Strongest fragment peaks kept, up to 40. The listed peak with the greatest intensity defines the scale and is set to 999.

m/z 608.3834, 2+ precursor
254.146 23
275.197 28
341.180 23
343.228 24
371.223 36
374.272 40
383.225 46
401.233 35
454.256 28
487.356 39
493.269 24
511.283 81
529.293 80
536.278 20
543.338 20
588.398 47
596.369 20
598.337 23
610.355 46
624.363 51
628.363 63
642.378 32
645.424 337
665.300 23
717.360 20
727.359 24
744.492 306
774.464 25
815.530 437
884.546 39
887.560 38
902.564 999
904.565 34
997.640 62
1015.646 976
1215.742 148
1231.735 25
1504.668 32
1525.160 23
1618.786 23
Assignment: TVISAVGTIVKK
Estimated confidence: 99%
PTMs: none
Formula: C55H102N14O16
Bond coverage: 8 of 11
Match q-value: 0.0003
Protein's organism: Homo sapiens
Observed mass: 1214.752 Da
Fragment ions: {"int. VISA": 371.223, "y3": 374.272, "b4-H2O": 383.225, "b4": 401.233, "b5-H2O": 454.256, "y4": 487.356, "y5": 588.398, "b7-H2O": 610.355, "b7": 628.363, "y6": 645.424, "y7": 744.492, "y8": 815.530, "y9-H2O": 884.546, "y9": 902.564, "y10-H2O": 997.640, "y10": 1015.646, "p": 1215.742}

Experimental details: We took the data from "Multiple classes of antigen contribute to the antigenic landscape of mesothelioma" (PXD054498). Biological source: Homo sapiens. Enzyme: none (no digestion step). Instrument of acquisition: Bruker Daltonics timsTOF series.